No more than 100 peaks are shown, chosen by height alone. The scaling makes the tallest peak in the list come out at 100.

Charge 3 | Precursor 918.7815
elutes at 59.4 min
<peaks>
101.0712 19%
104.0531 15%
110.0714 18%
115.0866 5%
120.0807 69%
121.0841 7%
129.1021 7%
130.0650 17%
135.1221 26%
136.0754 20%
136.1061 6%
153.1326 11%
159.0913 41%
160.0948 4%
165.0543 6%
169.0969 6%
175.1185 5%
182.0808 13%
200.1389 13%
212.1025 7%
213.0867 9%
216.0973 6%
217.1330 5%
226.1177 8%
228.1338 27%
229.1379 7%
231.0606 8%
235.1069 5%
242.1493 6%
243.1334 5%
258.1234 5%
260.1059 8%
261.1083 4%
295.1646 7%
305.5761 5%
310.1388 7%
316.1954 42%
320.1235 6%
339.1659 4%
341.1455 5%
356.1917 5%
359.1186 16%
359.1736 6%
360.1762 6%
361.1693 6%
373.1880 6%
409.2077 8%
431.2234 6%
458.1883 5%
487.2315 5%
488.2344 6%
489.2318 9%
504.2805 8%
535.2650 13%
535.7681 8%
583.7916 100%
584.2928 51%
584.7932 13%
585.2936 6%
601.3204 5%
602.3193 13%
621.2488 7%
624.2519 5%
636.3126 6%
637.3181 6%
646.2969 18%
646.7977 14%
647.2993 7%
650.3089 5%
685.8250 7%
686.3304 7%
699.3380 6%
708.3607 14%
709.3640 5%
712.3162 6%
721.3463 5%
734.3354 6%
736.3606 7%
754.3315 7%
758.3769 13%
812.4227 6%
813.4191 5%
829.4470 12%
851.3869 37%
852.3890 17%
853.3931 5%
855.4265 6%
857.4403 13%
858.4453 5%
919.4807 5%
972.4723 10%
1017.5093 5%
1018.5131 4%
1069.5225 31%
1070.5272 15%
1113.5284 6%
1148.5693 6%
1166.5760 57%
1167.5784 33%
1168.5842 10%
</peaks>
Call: FSQEEIK[Label:13C(6)]NMWAAFPPDVGGNVDYK[Label:13C(6)] (0.99)
Molecular formula: C113[13C]12H180N30O38S
Monoisotopic mass: 2753.3198 Da
Intensity explained: 60%
Cleavages seen: 15 of 23
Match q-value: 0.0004
Measured neutral mass: 2753.323 Da
Labelled peaks: 583.7916 y11++, 120.0807 immonium F, 1166.5760 y11, 584.2928 y11++ M+1, 316.1954 y2, 159.0913 immonium W, 1167.5784 y11 M+1, 1069.5225 y10, 135.1221 y1-H2O, 136.0754 immonium Y, 101.0712 immonium Q, 1070.5272 y10 M+1, 104.0531 immonium M, 758.3769 y7, 535.2650 y10++, 857.4403 y8, 584.7932 y11++ M+2, 153.1326 y1, 972.4723 y9, 1168.5842 y11 M+2, 213.0867 internal-PD, 535.7681 y10++ M+1, 409.2077 internal-PPDV, 685.8250 b11++, 310.1388 internal-PPD, 621.2488 b5, 121.0841 immonium F M+1, 686.3304 b11++ M+1, 136.1061 y1-NH3, 1113.5284 b9, 734.3354 b6, 216.0973 internal-SQ, 585.2936 y11++ M+3, 431.2234 y3, 1148.5693 y11-H2O, 858.4453 y8 M+1, 721.3463 b12++, 650.3089 b10++, 258.1234 internal-WA, 243.1334 internal-EI, 235.1069 b2, 160.0948 immonium W M+1

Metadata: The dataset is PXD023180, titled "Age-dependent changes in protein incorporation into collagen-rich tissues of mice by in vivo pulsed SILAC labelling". Source organism: Mus musculus. Recorded for this sample: treatment: pulsed SILAC heavy lysine diet. Proteins were digested with trypsin. Fragmentation: HCD.